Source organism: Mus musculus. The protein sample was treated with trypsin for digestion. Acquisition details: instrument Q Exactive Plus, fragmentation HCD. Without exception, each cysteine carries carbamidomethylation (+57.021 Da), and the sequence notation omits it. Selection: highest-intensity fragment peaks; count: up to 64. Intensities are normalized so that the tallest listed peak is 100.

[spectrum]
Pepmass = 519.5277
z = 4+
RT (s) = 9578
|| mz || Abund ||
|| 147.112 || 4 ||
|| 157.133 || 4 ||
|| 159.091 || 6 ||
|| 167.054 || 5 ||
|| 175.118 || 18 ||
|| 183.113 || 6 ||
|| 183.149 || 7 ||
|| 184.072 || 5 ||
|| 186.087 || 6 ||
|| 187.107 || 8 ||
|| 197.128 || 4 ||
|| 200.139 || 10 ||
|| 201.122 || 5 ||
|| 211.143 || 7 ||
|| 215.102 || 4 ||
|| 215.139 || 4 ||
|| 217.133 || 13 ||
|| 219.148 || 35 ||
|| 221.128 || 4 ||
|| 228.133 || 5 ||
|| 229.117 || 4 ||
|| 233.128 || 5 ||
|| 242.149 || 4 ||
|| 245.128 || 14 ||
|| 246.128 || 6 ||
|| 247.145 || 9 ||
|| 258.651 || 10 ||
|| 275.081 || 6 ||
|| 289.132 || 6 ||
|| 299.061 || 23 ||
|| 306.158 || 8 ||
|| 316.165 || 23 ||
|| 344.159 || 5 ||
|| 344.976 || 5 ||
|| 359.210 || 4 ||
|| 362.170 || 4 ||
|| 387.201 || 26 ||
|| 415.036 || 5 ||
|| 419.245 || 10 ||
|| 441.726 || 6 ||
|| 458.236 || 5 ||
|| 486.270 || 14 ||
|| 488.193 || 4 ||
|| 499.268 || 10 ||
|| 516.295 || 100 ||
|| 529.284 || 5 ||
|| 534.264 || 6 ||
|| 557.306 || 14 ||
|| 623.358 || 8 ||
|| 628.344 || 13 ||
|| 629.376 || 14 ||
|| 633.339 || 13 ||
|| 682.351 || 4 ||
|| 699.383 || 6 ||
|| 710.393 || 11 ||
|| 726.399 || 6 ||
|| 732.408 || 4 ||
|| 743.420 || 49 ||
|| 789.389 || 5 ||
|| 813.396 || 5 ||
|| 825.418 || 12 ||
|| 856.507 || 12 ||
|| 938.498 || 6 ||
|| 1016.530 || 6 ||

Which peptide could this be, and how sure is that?
1. FVPFAAVAAANCINIPLMR (confidence 0.99)

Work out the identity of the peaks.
[(516.295, "y4"), (743.420, "y6"), (219.148, "a2"), (387.201, "internal-PFAA"), (316.165, "internal-PFA"), (175.118, "y1"), (629.376, "y5"), (557.306, "internal-PFAAVA"), (245.128, "internal-PF"), (486.270, "internal-PFAAV"), (217.133, "internal-PF-28"), (633.339, "b6"), (856.507, "y7"), (200.139, "internal-IN-28"), (258.651, "y4^2"), (419.245, "y3"), (499.268, "y4-17"), (247.145, "b2"), (306.158, "y2"), (211.143, "internal-IP"), (183.149, "internal-IP-28"), (726.399, "y6-17"), (1016.530, "y8"), (275.081, "internal-NC"), (289.132, "y2-17"), (186.087, "internal-AN"), (228.133, "internal-IN"), (197.128, "internal-VP"), (242.149, "internal-AAV"), (732.408, "b7")]

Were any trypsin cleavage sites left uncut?
The peptide contains none.

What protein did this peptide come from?
Sideroflexin-1 (Sfxn1, Q99JR1), residues 179 to 197; it is shared, with other genes numbering 1.

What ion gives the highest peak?
The ion at m/z 516.295 is y4, corresponding to the last 4 residues (PLMR), charge 1+.

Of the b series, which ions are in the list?
b2, b6 and b7.